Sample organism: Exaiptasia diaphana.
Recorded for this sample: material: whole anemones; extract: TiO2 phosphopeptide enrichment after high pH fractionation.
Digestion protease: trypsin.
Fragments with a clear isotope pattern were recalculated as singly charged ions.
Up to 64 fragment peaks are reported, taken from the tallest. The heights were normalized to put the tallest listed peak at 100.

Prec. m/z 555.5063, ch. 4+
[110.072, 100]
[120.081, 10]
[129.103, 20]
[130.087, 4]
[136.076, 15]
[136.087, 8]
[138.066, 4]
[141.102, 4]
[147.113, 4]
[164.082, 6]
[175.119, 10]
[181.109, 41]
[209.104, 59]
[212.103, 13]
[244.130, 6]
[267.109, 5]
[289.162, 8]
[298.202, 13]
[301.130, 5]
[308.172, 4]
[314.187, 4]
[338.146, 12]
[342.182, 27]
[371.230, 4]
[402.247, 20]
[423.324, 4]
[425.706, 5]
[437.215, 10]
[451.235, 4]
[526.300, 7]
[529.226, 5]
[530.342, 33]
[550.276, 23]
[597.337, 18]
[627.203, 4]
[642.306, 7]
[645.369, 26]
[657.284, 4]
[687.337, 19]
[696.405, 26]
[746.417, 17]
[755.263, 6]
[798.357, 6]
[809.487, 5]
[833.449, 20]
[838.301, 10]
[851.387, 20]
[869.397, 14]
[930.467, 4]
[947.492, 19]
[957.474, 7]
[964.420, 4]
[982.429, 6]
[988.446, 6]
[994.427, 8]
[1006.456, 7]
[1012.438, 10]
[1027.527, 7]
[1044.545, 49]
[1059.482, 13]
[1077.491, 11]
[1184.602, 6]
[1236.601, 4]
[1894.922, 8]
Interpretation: HAPPFHYSS(+79.97)APNSTDKLNR
Posterior probability: 60%
Other candidates: HAPPFHYS(+79.97)SAPNSTDKLNR - 35%
The fragments leave the site open.
Ion assignments (best match):
imm H: 110.072
imm F: 120.081
imm Y: 136.076
y1: 175.119
a2: 181.109
b2: 209.104
int(PN): 212.103
int(DK): 244.130
y2: 289.162
int(HY): 301.130
y5-H2O^2: 314.187
int(PPF): 342.182
y3: 402.247
b7^2: 425.706
y4: 530.342
b5: 550.276
int(PPFHY): 642.306
y5: 645.369
b6: 687.337
y6: 746.417
y7: 833.449
y8-NH3: 930.467
y8: 947.492
b9-H3PO4: 1006.456
y9-NH3: 1027.527
y9: 1044.545
b10-H3PO4: 1077.491
y11-H3PO4: 1184.602